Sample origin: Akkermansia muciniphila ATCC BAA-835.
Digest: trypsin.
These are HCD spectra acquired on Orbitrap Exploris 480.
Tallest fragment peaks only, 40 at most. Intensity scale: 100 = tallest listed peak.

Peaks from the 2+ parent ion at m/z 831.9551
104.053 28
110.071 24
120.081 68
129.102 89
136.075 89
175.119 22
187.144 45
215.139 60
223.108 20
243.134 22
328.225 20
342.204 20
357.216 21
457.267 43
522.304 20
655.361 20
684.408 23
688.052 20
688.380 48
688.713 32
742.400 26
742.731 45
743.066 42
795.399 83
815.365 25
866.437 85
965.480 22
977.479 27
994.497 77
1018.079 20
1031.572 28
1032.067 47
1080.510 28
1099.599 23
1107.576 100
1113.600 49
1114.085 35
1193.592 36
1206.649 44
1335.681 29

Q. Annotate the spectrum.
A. 175.119 y1 +R, 522.304 y4 +YLA, 795.399 y7 +GTD, 866.437 y8 +A, 994.497 y9 +Q, 1107.576 y10 +L, 1206.649 y11 +V, 1335.681 y12 +E, 215.139 b2 +TL, 328.225 b3 +L, 457.267 b4 +E, 187.144 a2, 243.134 internal-LE, 342.204 internal-LEV, 136.075 Imm-Y

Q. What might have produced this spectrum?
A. TLLEVLQAGTDYLAR, confident, 99%